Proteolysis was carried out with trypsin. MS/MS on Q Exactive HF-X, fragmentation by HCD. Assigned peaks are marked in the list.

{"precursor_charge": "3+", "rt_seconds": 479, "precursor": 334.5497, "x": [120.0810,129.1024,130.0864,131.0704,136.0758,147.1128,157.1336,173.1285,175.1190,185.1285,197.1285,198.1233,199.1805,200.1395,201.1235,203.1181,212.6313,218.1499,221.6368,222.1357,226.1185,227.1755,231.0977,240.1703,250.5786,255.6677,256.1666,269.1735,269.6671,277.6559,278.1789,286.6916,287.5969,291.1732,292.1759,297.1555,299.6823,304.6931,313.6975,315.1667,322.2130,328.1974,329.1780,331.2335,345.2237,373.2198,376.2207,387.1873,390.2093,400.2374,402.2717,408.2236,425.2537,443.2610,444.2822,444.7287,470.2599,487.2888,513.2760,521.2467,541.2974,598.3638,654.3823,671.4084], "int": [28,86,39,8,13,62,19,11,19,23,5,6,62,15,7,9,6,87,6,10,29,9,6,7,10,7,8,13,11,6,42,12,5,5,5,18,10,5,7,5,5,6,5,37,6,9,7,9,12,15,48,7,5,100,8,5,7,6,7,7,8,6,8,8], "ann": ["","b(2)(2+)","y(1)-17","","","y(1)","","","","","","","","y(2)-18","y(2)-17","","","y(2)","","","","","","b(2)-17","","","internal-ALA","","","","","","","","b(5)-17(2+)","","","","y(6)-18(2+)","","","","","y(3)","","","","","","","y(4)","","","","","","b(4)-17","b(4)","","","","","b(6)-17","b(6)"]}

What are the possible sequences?
KKTELALAK (0.99)

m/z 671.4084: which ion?
That peak, m/z 671.4084, is b(6): the first 6 residues (KKTELA), charge 1+.

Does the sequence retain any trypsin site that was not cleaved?
Cleavage did not occur after K1 and K2; the total is 2.

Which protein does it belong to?
Meiosis-specific coiled-coil domain-containing protein MEIOC (Meioc, A2AG06), residues 783 to 791.